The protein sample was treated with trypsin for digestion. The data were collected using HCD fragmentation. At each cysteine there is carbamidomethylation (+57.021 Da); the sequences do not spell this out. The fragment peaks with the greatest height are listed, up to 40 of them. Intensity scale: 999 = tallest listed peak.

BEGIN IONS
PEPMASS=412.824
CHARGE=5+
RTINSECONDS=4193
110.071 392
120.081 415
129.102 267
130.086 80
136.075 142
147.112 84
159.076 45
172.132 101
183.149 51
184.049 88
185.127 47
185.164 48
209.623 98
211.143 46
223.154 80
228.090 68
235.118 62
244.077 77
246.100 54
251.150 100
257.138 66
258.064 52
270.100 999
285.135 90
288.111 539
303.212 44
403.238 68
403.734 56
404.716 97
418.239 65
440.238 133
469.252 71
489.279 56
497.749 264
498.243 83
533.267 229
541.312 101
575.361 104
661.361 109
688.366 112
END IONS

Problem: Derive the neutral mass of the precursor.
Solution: With 1.00728 as the proton mass, (m/z − 1.00728) × 5 = 2059.084 Da.

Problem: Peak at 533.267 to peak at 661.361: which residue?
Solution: With a residue mass of 128.095, lysine (K) matches the gap of 128.094.

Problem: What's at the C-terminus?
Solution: Lysine, written K.

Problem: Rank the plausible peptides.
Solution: KVIPHFTATADAFKDDRK
Chance of being right: 0.99

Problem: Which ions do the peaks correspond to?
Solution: 147.11 y1, 303.21 y2, 418.24 y3, 209.62 y3^2, 533.27 y4, 661.36 y5, 404.72 y6^2, 440.24 y7^2, 497.75 y8^2, 575.36 b5, 129.10 y1-H2O, 130.09 y1-NH3, 211.14 b2-NH3, 403.24 b7-H2O^2, 403.73 b7-NH3^2, 489.28 b9-H2O^2, 235.12 int(PH), 257.14 int(HF-CO), 285.14 int(HF), 110.07 immonium H, 120.08 immonium F

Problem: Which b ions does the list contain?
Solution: b5.

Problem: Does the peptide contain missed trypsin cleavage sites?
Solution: 3 left uncut: after K1, K14 and R17.

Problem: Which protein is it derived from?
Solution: Protein disulfide-isomerase A5 (PDIA5, Q14554), residues 431 to 448.

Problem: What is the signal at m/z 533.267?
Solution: It is y4 at m/z 533.267: the last 4 residues (DDRK), charge 1+.